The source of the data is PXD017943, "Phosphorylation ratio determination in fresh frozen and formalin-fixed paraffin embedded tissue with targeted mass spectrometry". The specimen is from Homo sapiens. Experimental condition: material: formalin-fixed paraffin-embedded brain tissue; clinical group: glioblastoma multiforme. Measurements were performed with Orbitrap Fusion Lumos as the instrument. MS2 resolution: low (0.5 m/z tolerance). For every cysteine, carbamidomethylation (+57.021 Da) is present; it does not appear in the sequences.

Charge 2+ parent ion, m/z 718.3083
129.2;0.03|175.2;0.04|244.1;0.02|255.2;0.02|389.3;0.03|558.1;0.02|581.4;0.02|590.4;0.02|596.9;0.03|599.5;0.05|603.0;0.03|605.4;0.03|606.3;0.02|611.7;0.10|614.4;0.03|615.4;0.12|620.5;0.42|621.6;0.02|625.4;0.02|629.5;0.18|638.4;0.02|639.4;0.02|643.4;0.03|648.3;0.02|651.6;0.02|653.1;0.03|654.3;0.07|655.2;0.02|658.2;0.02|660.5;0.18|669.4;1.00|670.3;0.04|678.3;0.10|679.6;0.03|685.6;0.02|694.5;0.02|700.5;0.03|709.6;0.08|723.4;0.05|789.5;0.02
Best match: none found